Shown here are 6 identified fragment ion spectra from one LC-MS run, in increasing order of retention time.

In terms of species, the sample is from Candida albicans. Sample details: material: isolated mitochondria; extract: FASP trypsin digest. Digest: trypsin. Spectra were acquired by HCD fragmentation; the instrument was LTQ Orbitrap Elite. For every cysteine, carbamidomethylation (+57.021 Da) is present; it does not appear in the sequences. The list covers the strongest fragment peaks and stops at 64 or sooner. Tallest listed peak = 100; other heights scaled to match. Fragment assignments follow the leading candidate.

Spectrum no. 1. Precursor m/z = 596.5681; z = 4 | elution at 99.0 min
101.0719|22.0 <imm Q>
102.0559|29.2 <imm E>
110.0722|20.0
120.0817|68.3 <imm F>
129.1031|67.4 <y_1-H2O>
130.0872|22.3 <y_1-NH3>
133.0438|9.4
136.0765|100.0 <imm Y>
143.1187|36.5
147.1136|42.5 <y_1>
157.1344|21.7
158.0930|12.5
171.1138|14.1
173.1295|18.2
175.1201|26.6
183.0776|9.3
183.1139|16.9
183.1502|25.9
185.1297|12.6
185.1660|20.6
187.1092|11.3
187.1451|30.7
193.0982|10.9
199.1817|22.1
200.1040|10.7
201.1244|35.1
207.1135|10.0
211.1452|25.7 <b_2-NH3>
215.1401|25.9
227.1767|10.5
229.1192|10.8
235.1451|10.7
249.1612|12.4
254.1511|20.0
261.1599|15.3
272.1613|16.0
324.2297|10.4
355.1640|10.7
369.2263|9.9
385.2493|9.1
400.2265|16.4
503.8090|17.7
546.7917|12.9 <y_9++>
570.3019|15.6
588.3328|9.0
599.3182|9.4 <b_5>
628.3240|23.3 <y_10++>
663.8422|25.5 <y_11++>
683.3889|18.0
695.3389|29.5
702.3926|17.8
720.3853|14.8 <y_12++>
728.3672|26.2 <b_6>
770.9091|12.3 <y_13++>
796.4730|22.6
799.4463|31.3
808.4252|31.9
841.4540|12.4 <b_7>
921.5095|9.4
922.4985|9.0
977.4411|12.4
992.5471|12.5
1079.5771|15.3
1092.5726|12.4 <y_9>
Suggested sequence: KVENQELTLAYGIDRVEFEK picked at isotope +2 - high, 90%
Mods: none | Species: Candida albicans

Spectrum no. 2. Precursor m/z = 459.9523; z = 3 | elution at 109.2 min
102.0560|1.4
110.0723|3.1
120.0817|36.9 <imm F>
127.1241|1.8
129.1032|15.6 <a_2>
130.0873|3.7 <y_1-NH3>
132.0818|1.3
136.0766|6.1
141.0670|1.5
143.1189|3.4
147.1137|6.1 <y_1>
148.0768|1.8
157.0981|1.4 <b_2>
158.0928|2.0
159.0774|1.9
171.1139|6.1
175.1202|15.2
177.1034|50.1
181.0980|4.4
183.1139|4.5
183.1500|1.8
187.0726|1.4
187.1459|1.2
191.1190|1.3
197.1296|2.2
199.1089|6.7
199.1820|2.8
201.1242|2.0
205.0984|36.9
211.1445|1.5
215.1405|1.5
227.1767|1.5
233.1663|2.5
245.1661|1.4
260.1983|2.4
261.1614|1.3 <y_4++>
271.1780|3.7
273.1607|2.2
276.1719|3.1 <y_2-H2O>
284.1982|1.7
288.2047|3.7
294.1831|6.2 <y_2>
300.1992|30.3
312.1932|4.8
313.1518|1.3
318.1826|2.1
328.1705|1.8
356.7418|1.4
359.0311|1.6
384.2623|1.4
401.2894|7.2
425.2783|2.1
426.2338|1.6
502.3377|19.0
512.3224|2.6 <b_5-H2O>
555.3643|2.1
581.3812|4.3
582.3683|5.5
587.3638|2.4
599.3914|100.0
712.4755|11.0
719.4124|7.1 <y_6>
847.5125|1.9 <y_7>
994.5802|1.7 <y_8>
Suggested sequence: VGIIFKPTNLFK picked at isotope +1 - high, 95%
Mods: none | Species: Candida albicans

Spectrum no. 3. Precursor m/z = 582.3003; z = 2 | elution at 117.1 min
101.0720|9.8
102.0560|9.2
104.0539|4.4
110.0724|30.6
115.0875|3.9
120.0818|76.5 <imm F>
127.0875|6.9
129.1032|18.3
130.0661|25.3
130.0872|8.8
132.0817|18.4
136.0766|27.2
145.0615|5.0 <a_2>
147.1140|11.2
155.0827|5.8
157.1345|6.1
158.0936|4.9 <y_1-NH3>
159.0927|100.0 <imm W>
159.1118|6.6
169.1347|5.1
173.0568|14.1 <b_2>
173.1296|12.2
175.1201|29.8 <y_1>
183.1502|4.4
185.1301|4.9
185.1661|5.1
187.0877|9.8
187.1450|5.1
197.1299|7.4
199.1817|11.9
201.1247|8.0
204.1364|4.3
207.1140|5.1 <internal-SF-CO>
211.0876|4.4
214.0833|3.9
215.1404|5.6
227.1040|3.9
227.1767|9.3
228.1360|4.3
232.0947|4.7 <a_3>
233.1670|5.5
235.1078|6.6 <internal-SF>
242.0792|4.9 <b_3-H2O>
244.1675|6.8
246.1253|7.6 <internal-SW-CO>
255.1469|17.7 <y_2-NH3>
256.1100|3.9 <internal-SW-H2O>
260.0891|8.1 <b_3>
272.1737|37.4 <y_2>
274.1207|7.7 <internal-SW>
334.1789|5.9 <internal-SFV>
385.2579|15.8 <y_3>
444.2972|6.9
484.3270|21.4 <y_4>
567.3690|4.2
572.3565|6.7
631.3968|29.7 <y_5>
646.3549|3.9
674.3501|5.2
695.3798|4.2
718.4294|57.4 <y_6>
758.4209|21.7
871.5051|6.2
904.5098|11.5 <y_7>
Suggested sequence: DGSWSFVIPR - very high, 99%
Mods: none | Error: +7.7 ppm | Species: Candida albicans

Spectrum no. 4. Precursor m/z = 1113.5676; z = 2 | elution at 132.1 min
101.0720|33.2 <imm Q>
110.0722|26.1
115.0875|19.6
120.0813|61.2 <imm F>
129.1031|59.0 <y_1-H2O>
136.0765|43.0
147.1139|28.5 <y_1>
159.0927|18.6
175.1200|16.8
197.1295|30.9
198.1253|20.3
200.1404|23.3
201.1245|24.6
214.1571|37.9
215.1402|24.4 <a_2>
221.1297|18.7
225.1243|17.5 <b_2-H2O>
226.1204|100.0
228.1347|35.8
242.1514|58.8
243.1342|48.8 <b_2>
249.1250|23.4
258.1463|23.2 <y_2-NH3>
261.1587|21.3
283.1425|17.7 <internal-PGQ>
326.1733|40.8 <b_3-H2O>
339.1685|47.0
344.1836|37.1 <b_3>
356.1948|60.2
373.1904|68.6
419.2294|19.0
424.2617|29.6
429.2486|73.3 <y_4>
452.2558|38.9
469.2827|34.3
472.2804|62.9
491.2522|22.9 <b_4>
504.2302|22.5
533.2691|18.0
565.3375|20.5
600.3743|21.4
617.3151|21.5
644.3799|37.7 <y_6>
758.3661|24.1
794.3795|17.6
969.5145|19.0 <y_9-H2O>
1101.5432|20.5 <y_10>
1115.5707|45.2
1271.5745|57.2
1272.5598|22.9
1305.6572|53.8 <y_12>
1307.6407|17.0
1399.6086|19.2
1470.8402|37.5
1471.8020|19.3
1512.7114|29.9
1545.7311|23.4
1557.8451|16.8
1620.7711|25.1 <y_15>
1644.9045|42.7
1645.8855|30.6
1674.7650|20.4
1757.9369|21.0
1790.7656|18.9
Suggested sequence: LETFIDSLGFNLDDSKPGQK picked at isotope +2 - high, 90%
Mods: none | Species: Candida albicans

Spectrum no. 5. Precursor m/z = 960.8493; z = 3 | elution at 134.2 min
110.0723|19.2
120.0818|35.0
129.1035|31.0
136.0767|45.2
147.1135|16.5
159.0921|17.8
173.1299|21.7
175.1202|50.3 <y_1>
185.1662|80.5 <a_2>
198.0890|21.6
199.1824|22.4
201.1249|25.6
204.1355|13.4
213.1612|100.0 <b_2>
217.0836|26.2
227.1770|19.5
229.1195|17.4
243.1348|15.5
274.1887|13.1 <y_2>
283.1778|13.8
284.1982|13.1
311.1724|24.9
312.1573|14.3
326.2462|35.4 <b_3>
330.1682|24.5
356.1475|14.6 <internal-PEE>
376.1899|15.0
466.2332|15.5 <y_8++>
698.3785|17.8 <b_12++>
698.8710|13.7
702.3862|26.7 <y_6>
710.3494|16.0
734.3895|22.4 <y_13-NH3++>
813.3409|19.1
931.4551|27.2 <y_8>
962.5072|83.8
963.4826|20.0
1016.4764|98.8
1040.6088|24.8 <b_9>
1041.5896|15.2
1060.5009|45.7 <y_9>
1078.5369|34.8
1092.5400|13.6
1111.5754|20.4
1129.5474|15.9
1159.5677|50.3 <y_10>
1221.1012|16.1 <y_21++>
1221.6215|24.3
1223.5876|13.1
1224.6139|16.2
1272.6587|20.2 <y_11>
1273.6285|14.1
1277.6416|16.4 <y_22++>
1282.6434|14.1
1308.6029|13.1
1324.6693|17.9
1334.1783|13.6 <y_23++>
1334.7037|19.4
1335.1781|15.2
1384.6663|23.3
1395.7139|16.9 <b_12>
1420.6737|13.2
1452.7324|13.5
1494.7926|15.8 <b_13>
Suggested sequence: LVIIENMARPEEVLIVENDEGEIVR picked at isotope +1 - very high, 99%
Mods: none | Species: Candida albicans

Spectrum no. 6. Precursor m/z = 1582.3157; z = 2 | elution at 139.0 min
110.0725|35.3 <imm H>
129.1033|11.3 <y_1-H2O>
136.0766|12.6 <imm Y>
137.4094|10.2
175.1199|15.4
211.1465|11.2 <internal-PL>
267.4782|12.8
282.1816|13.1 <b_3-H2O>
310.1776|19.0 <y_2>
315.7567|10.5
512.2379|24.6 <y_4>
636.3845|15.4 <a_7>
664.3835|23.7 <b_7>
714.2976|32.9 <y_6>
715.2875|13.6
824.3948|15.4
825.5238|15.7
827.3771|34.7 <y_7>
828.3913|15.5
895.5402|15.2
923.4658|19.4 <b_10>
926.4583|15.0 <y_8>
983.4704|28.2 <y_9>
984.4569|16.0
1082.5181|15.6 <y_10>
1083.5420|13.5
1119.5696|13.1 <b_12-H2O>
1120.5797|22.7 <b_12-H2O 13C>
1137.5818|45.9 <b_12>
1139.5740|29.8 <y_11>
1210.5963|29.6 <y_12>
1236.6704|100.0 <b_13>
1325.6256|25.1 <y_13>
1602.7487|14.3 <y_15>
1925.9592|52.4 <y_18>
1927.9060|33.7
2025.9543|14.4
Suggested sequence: ISVIGGHSGDTIVPLINYDAGVGVLSDSDYK picked at isotope +2 - very high, 99%
Mods: none | Species: Candida albicans